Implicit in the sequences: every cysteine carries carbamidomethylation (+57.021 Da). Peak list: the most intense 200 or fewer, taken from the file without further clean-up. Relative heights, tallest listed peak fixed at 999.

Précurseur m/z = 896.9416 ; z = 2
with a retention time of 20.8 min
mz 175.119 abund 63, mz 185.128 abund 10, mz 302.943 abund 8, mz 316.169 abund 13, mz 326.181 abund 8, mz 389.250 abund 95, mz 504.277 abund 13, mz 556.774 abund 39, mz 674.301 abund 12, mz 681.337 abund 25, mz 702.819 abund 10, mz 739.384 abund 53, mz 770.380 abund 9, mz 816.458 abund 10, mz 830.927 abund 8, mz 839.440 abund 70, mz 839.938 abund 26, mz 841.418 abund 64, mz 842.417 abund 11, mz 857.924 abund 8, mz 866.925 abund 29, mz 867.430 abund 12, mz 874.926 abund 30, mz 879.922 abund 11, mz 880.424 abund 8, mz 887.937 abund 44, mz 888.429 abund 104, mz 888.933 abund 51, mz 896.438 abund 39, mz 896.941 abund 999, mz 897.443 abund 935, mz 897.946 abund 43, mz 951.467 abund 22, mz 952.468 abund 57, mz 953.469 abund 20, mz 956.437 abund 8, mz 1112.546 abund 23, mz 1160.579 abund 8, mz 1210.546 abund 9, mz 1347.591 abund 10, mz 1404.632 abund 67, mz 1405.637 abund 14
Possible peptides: {"ALMIHDRDAHEDTLR": "99%"}
Mods: none | Molecular formula: C74H121N25O25S | Theoretical neutral mass: 1791.8686 Da | Precursor mass error: +0.0 ppm | Intensity explained: 89% | Bonds covered: 9 of 14 | From protein: Uncharacterized protein (FRAAL6286, Q0RCB8) | Organism: Frankia alni | Residues whose order the peaks leave open: A1-L2, I4-D6, H10-E11, T13-L14
Peak identities:
y1 175.119
b2 185.128
b3 316.169
y3 389.250
y4 504.277
y9²⁺ 556.774
y11-NH3²⁺ 674.301
b6 681.337
b12²⁺ 702.819
y6 770.380
y7 841.418
y7+i 842.417
p-H2O²⁺ 887.937
p-NH3²⁺ 888.429
p-NH3²⁺+i 888.933
p²⁺ 896.941
p²⁺+i 897.443
p²⁺+2i 897.946
b8 952.468
b8+i 953.469
y8 956.437
y9 1112.546
y10-NH3 1210.546
y11-NH3 1347.591
b12 1404.632
b12+i 1405.637

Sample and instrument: The biological source of the sample is Frankia alni ACN14a. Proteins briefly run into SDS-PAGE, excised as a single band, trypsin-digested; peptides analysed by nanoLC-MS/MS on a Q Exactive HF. Conditions of this sample: strain: ACN14a. The peptides result from digestion with trypsin.